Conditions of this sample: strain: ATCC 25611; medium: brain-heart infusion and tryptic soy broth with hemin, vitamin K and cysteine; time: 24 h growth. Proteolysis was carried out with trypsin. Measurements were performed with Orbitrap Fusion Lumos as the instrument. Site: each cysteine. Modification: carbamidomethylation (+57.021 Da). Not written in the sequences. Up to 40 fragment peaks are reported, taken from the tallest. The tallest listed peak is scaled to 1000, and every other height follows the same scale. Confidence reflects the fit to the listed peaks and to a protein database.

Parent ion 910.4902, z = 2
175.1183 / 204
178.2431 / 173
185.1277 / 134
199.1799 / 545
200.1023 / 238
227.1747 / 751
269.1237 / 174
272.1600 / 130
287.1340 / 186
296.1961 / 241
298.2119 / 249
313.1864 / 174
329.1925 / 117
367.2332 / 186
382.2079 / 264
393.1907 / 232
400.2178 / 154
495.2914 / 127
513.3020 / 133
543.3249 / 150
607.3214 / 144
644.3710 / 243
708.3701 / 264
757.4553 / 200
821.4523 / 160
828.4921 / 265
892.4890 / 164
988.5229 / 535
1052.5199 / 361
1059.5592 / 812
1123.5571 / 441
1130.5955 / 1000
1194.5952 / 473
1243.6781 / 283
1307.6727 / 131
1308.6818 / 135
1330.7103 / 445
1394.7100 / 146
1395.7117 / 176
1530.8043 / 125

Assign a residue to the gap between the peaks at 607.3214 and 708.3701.
The gap equals 101.0487 and corresponds to threonine (T), which has a residue mass of 101.0477.

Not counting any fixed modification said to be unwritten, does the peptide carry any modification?
Yes, it bears oxidation on M16.

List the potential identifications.
ILAQSLAACALTTIAM[Oxidation]R (prob. 99%)

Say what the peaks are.
175.1183 (y1) | 393.1907 (y3) | 607.3214 (y5) | 708.3701 (y6) | 821.4523 (y7) | 892.4890 (y8) | 1052.5199 (y9) | 1123.5571 (y10) | 1194.5952 (y11) | 1307.6727 (y12) | 1394.7100 (y13) | 227.1747 (b2) | 298.2119 (b3) | 513.3020 (b5) | 329.1925 (y3-CH4SO) | 543.3249 (y5-CH4SO) | 644.3710 (y6-CH4SO) | 757.4553 (y7-CH4SO) | 828.4921 (y8-CH4SO) | 988.5229 (y9-CH4SO) | 1059.5592 (y10-CH4SO) | 1130.5955 (y11-CH4SO) | 1243.6781 (y12-CH4SO) | 1330.7103 (y13-CH4SO) | 495.2914 (b5-H2O) | 199.1799 (a2) | 185.1277 (internal-LA) | 200.1023 (internal-AQ) | 269.1237 (internal-AQS-H2O) | 272.1600 (internal-SLA) | 287.1340 (internal-AQS) | 313.1864 (internal-LAQ) | 400.2178 (internal-LAQS) | 1308.6818 (y12 M+1) | 1395.7117 (y13 M+1)